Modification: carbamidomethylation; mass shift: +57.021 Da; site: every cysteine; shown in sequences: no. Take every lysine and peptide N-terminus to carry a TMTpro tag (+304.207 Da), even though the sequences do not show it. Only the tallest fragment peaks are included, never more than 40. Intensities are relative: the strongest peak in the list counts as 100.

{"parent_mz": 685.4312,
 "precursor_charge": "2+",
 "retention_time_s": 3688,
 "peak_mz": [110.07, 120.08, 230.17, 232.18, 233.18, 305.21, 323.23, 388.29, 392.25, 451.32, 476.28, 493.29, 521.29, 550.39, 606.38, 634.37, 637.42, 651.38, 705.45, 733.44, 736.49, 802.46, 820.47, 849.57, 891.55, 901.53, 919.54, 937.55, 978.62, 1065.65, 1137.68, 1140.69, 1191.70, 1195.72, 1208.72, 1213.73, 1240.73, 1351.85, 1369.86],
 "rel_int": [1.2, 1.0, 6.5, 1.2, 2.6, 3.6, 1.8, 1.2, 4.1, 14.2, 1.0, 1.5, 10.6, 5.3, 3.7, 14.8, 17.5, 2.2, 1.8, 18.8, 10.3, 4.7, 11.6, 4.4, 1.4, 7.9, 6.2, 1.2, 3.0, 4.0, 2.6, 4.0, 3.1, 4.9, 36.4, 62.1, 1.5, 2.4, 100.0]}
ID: SEIVSVK
Conf.: almost certain, 99%
Modifications: only the fixed ones
Intensity explained: 63%
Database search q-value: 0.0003
Source protein: TBC1 domain family member 24 (Tbc1d24, A0A0G2K5B0)
Location: 342-348
Taxon: Rattus norvegicus
Peak assignments: tag ion (305.21); b_1+ (392.25); y_1+ (451.32); a_2+ (493.29); b_2+ (521.29); y_2+ (550.39); a_3+ (606.38); b_3+ (634.37); y_3+ (637.42); a_4+ (705.45); b_4+ (733.44); y_4+ (736.49); b_5-H2O+ (802.46); b_5+ (820.47); y_5+ (849.57); a_6+ (891.55); b_6-H2O+ (901.53); b_6+ (919.54); y_6+ (978.62); prec+ (1369.86)

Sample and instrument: Taxon: Rattus norvegicus. Sample conditions: material: hippocampus; time: young adult (8 weeks old at start); tmt mix: ethanol gavage and water gavage rats; fraction: 5. The protease used was trypsin. The peptides were measured on Q Exactive HF.